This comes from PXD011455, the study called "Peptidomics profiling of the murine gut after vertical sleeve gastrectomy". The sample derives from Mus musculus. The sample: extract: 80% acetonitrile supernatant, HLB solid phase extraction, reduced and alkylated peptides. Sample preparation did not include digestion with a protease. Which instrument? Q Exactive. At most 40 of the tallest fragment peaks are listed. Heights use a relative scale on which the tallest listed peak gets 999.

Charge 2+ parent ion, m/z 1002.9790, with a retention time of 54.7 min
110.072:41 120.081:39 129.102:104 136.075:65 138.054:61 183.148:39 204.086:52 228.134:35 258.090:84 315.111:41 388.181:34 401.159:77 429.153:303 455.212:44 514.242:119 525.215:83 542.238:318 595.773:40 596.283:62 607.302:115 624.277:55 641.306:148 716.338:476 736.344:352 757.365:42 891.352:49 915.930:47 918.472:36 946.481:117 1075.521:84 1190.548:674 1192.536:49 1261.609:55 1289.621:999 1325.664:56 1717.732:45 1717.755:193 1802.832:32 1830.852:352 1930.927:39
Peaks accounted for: 136.075 (imm Y), 228.134 (internal-NI), 258.090 (internal-PC(cam)), 315.111 (internal-PC(cam)G), 429.153 (internal-PC(cam)GN), 455.212 (internal-PIED), 542.238 (internal-PC(cam)GNI), 595.773 (b10++), 607.302 (b5), 641.306 (internal-PC(cam)GNIV), 716.338 (y7), 736.344 (b6), 915.930 (b16++), 946.481 (b8), 1075.521 (b9), 1190.548 (b10), 1289.621 (b11), 1717.755 (b15), 1830.852 (b16)
Hits:
* MGRYVEPIEDVPC(cam)GNIVG (confidence 90%)
Formula: C86H137N23O28S2; Backbone bonds with an ion: 8 of 17; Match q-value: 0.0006; Source protein: Elongation factor 2 (Eef2, P58252); Residues: 454-471; Protein's organism: Mus musculus; Precursor neutral mass: 2003.943 Da; Order not fixed by the main ion series: M1-V5, P7-I8, P12-N15, V17-G18